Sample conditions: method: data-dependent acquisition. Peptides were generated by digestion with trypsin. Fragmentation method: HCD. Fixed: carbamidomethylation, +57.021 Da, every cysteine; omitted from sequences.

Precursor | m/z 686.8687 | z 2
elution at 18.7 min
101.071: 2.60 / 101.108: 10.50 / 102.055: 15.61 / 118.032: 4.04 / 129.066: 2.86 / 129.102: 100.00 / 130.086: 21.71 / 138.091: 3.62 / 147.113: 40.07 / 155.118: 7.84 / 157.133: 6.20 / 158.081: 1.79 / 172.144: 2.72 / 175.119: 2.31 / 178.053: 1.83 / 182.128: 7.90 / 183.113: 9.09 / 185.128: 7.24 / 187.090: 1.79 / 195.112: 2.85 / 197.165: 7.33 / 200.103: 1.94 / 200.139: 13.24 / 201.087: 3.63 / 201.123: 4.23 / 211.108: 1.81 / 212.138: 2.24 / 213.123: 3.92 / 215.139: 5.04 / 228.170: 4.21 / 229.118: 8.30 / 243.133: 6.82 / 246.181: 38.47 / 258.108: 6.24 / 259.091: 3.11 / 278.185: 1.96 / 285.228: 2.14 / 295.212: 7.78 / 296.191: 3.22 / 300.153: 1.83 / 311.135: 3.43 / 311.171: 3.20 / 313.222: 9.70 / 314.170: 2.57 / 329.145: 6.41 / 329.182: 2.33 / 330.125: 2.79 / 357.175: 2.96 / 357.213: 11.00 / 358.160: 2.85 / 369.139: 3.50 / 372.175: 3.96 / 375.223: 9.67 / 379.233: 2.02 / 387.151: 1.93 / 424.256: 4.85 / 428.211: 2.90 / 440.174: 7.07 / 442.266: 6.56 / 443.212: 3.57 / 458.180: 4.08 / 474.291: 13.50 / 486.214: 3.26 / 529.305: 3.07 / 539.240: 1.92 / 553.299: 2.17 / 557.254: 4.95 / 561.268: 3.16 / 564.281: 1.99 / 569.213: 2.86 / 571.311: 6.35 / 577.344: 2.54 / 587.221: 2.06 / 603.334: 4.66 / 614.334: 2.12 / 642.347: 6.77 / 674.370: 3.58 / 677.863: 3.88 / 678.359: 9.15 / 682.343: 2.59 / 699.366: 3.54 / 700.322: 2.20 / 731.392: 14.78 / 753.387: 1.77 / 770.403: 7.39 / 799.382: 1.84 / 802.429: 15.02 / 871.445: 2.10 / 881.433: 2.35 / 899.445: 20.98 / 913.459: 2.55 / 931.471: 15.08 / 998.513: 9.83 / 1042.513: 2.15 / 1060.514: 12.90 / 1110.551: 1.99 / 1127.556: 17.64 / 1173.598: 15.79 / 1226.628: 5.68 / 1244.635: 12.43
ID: KALEEAGAEVEVK (0.99)
Modifications: none
Monoisotopic mass: 1371.7246 Da
Precursor mass error: -1.2 ppm
Matched intensity: 85%
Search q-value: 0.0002
Measured neutral mass: 1371.723 Da
Residues whose order the peaks leave open: none
Peak assignments:
129.102,y1-H2O
147.113,y1
246.181,y2
130.086,y1-NH3
899.445,b9
1127.556,b11
1173.598,y11
102.055,E immonium
931.471,y9
802.429,y8
731.392,y7
474.291,y4
200.139,b2
1060.514,y10
1244.635,y12
357.213,y3-H2O
101.108,a1
998.513,b10
313.222,b3
375.223,y3
678.359,prec-NH3(2+)
183.113,b2-NH3
229.118,internal EV
182.128,b2-H2O
295.212,b3-H2O
770.403,b8
185.128,internal AL
243.133,internal LE
642.347,b6
442.266,b4
329.145,internal EAGA
571.311,b5
258.108,internal EAG
157.133,internal AL-CO
1226.628,b12
215.139,internal LE-CO
424.256,b4-H2O
603.334,y5
201.123,internal EV-CO
228.170,y2-H2O
372.175,internal LEE
677.863,prec-H2O(2+)
201.087,internal EA
674.370,y6
443.212,internal ALEE
699.366,b7
259.091,internal EE
357.175,internal GAEV
129.066,internal AG
358.160,internal EVE
172.144,a2
101.071,internal AG-CO
682.343,b7-NH3
314.170,internal ALE
913.459,y9-H2O
881.433,b9-H2O
553.299,b5-H2O
1042.513,y10-H2O
285.228,a3
871.445,a9
564.281,b11(2+)
200.103,internal AGA
387.151,internal EEAG
300.153,internal AEV
211.108,internal EV-H2O